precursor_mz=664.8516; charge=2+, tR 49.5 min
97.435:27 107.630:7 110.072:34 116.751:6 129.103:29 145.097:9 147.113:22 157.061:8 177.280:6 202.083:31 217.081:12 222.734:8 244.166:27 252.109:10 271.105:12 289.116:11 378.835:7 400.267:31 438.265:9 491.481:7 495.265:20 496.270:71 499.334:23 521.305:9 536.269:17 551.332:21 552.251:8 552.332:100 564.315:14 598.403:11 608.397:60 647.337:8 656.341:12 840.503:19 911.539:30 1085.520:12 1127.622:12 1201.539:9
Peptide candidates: {"SNSEANQVVRPK": "almost certain, 99%"}
Mods: none
Monoisotopic mass: 1327.6844 Da
Precursor mass error: +3.2 ppm
Explained intensity: 39%
Cleavages seen: 9 of 11
Source protein: E3 ubiquitin-protein ligase UBR3 (Ubr3, Q5U430)
Residues: 1053-1064
Observed mass: 1327.689 Da
What each peak is: 129.103: y1-H2O, 147.113: y1, 202.083: b2, 244.166: y2, 271.105: b3-H2O, 289.116: b3, 400.267: y3, 499.334: y4, 564.315: y10 2+, 598.403: y5, 656.341: precursor-NH3 2+, 840.503: y7, 911.539: y8, 1085.520: b10, 1127.622: y10

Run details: The sample was taken from Mus musculus. FACS-sorted germ cells lysed in 5% SDS, reduced, alkylated, trypsin digested on S-Trap, StageTip desalted; nanoLC C18 120-min gradient, Q Exactive Plus data-dependent HCD top15, label-free quantification. Proteins were subjected to digestion with trypsin. Precursors were fragmented using HCD; instrument: Q Exactive Plus.